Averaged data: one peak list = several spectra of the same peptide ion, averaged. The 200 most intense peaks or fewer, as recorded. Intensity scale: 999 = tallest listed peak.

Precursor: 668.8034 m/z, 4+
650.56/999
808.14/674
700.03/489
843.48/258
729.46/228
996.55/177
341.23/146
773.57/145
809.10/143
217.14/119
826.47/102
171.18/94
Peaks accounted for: 341.23: y3-NH3; 650.56: y12++; 700.03: y13++; 729.46: b6; 808.14: y15++; 826.47: b7-NH3; 843.48: b7; 996.55: y9
Suggested sequence: KQDLEDNNTTDVSTDSHDEGLNPK
Certainty: 0.90
PTMs: none; Chemical formula: C107H170N32O48; Explained intensity: 86%

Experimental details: The sample analysed here came from Zea mays. Precursor fragmentation: HCD. Low-resolution MS/MS; allow 0.5 m/z on fragment masses.